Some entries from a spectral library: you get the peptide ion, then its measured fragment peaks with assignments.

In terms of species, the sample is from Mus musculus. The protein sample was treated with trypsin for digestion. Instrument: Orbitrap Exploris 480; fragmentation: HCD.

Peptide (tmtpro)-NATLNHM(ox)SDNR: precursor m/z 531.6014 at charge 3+
<120.082, 5>,
<141.103, 3>,
<157.098, 5>,
<158.094, 12> "y1-17",
<175.120, 43> "y1",
<185.093, 3>,
<193.109, 3>,
<195.089, 4>,
<207.089, 3>,
<221.105, 4>,
<224.116, 4> "NH-28 internal",
<226.607, 11>,
<226.615, 15>,
<229.131, 4>,
<230.172, 4>,
<235.084, 7>,
<240.099, 3>,
<252.111, 5> "NH internal",
<254.127, 3>,
<255.111, 4>,
<257.163, 5>,
<258.110, 3>,
<272.137, 21> "y2-17",
<273.174, 4>,
<278.658, 4>,
<287.171, 12>,
<289.164, 100> "y2",
<294.147, 3>,
<305.216, 7> "intact tag",
<312.158, 4>,
<347.158, 3>,
<356.164, 13>,
<387.155, 4>,
<388.291, 4>,
<391.265, 4> "a1",
<396.160, 4>,
<396.662, 5>,
<404.192, 13> "y3",
<404.673, 3>,
<418.301, 6>,
<419.260, 30> "b1",
<423.165, 3>,
<433.276, 11>,
<439.257, 3>,
<439.758, 5>,
<451.323, 4>,
<452.886, 3>,
<453.887, 6>,
<455.760, 7>,
<462.302, 6> "a2",
<464.274, 3>,
<469.758, 3> "b6-17(2+)",
<474.197, 4> "y4-17",
<478.271, 8> "b6(2+)",
<483.274, 4>,
<487.266, 4>,
<490.298, 34> "b2",
<491.224, 28> "y4",
<499.192, 4>,
<503.154, 3>,
<504.351, 3>,
<504.593, 8>,
<510.268, 5> "precursor-64(3+)",
<513.281, 3>,
<514.265, 3>,
<515.268, 4>,
<522.795, 4>,
<526.260, 3>,
<547.238, 5>,
<547.320, 7>,
<563.351, 6> "a3",
<573.336, 15> "b3-18",
<574.262, 48> "y5-64",
<584.245, 5>,
<591.346, 58> "b3",
<612.807, 3>,
<638.261, 9> "y5",
<676.437, 7> "a4",
<686.420, 4> "b4-18",
<692.388, 3>,
<704.431, 24> "b4",
<711.322, 25> "y6-64",
<721.458, 5>,
<773.452, 4>,
<775.319, 4> "y6",
<790.480, 9> "a5",
<791.311, 3>,
<808.337, 6>,
<818.475, 33> "b5",
<825.365, 21> "y7-64",
<861.484, 3>,
<889.361, 3> "y7",
<921.424, 4>,
<925.486, 3>,
<938.448, 7> "y8-64",
<1022.476, 3>,
<1039.499, 6> "y9-64",
<1093.513, 3>,
<1110.536, 3> "y10-64",
<1224.579, 3>
Conf.: 0.99

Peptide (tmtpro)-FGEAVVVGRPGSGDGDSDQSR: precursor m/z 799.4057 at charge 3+
<120.082, 3> "imm(F)",
<158.093, 2> "y1-17",
<175.120, 7> "y1",
<226.606, 5>,
<226.614, 7>,
<230.172, 12>,
<232.178, 2>,
<233.182, 4>,
<258.110, 3>,
<305.216, 5> "intact tag",
<360.201, 4>,
<369.264, 4>,
<390.212, 21> "y3",
<451.323, 3>,
<452.286, 4> "b1",
<490.316, 4>,
<511.837, 3>,
<522.360, 2>,
<547.328, 2>,
<547.830, 100>,
<583.367, 7>,
<592.272, 18> "y5",
<596.864, 2>,
<597.364, 39>,
<610.364, 4> "b9(2+)",
<638.351, 4> "b3",
<656.901, 9>,
<670.899, 26>,
<699.410, 36>,
<709.389, 6> "b4",
<737.521, 4>,
<749.934, 29>,
<755.419, 4>,
<763.932, 54>,
<764.322, 14> "y7",
<785.453, 2>,
<793.733, 2> "precursor-17(3+)",
<808.458, 7> "b5",
<816.943, 5> "b14(2+)",
<879.927, 4> "y18(2+)",
<902.967, 5> "b16(2+)",
<907.527, 4> "b6",
<932.524, 2>,
<933.516, 4>,
<934.515, 4>,
<937.527, 4>,
<938.529, 6>,
<939.533, 8>,
<972.960, 2> "y20(2+)",
<973.462, 4> "y20(2+) iso1",
<1003.997, 7> "b18(2+)",
<1006.592, 2> "b7",
<1010.607, 2>,
<1033.586, 3>,
<1036.593, 3>,
<1037.597, 3>,
<1038.603, 5>,
<1046.995, 2>,
<1080.427, 2> "y11",
<1084.017, 2>,
<1094.653, 6>,
<1109.521, 3>,
<1112.530, 4>,
<1117.533, 2>,
<1118.032, 10>,
<1118.532, 20>,
<1134.535, 2>,
<1177.479, 13> "y12",
<1183.664, 2>,
<1184.668, 3>,
<1185.670, 3>,
<1193.724, 2>,
<1237.678, 2>,
<1241.690, 2>,
<1242.691, 3>,
<1336.732, 2>,
<1337.723, 3>,
<1338.727, 4>,
<1341.734, 3>,
<1342.737, 5>,
<1343.741, 5>,
<1364.728, 2>,
<1365.724, 6>,
<1366.721, 7>,
<1369.731, 7>,
<1370.732, 8>,
<1371.736, 14>,
<1373.577, 4> "y14-17",
<1413.772, 2>,
<1414.779, 2>,
<1436.769, 3>,
<1437.760, 5>,
<1440.772, 4>,
<1441.774, 6>,
<1472.642, 3> "y15-17",
<1473.746, 2>,
<1477.758, 2>,
<1644.793, 2>,
<1846.849, 2>,
<1852.873, 2>
Conf.: 0.99

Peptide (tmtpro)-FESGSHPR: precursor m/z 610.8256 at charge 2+
<141.103, 5>,
<155.898, 4>,
<158.093, 4> "y1-17",
<175.120, 17> "y1",
<185.094, 4>,
<185.923, 4>,
<187.109, 9>,
<187.397, 4>,
<192.078, 4>,
<208.443, 5>,
<213.125, 5>,
<214.084, 4>,
<226.605, 12>,
<226.613, 100>,
<230.172, 6>,
<255.147, 12> "y2-17",
<267.061, 4>,
<269.127, 5>,
<272.174, 18> "y2",
<283.157, 4>,
<306.190, 5>,
<320.848, 5>,
<370.314, 4>,
<382.627, 4>,
<402.923, 4>,
<409.233, 4> "y3",
<412.701, 5>,
<423.105, 5>,
<446.239, 9>,
<451.323, 6>,
<452.287, 5> "b1",
<461.088, 7>,
<463.287, 9>,
<513.358, 4>,
<515.367, 4>,
<523.036, 4>,
<535.941, 4>,
<540.753, 5>,
<568.335, 5>,
<580.808, 6>,
<602.310, 5> "precursor-17(2+)",
<619.203, 5>,
<633.392, 6>,
<640.320, 11> "y6",
<769.364, 5> "y7",
<784.420, 4> "a5",
<812.420, 9> "b5",
<847.965, 5>,
<898.804, 4>,
<921.480, 5> "a6",
<949.476, 6> "b6",
<1025.448, 6>,
<1035.608, 5>,
<1048.505, 8>,
<1058.509, 11>,
<1059.510, 15>,
<1060.508, 22>,
<1063.515, 29>,
<1065.522, 43>,
<1114.514, 5>,
<1156.096, 5>,
<1244.044, 5>
Conf.: 0.99

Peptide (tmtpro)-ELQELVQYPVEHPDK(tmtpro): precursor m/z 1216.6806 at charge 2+
<136.077, 6> "imm(Y)",
<138.056, 84>,
<144.066, 7>,
<167.083, 5>,
<168.067, 23>,
<173.151, 8>,
<175.120, 18>,
<178.168, 6>,
<179.171, 8>,
<186.077, 15>,
<204.088, 34>,
<212.104, 9>,
<226.605, 13>,
<226.613, 100>,
<230.172, 72>,
<232.179, 15>,
<233.182, 22>,
<248.196, 6>,
<272.174, 9>,
<302.173, 7>,
<305.216, 56> "intact tag",
<314.137, 7>,
<341.148, 21>,
<366.142, 5>,
<374.238, 38>,
<388.290, 18>,
<406.266, 10> "a1",
<418.302, 5>,
<420.244, 22>,
<434.260, 18> "b1",
<443.180, 6>,
<451.323, 90> "y1",
<514.302, 8>,
<515.306, 9>,
<547.344, 16> "b2",
<548.377, 18>,
<550.392, 5>,
<556.266, 6>,
<566.352, 7> "y2",
<580.366, 10>,
<626.292, 5>,
<646.342, 7>,
<651.440, 7>,
<663.405, 76> "y3",
<675.403, 19> "b3",
<694.411, 42>,
<703.361, 8>,
<782.454, 8> "y4-18",
<793.480, 29>,
<800.465, 16> "y4",
<804.448, 32> "b4",
<831.422, 36>,
<889.539, 6> "a5",
<892.549, 6>,
<893.552, 11>,
<895.487, 5>,
<895.556, 5>,
<917.533, 31> "b5",
<929.507, 8> "y5",
<963.587, 6>,
<964.593, 7>,
<965.593, 8>,
<1016.602, 27> "b6",
<1117.578, 5>,
<1125.630, 25> "y7",
<1144.661, 27> "b7",
<1151.589, 12>,
<1160.591, 24>,
<1199.630, 11>,
<1203.138, 17>,
<1208.126, 23>,
<1288.694, 9> "y8",
<1289.705, 14> "b8-18",
<1307.729, 14> "b8",
<1308.727, 17> "b8 iso1",
<1334.171, 7>,
<1400.737, 5>,
<1417.759, 5>,
<1440.678, 8>,
<1468.674, 8>,
<1511.716, 6>,
<1513.715, 7>,
<1516.828, 6>,
<1522.705, 5>,
<1539.718, 11>,
<1540.718, 11>,
<1541.714, 14>,
<1612.799, 7>,
<1621.774, 7>,
<1638.782, 14>,
<1639.782, 19>,
<1719.859, 6>,
<1737.847, 5>,
<1738.857, 9>,
<1853.906, 8>,
<2272.135, 5>,
<2273.123, 11>,
<2276.129, 9>,
<2277.114, 13>,
<2279.242, 6>
Conf.: 0.99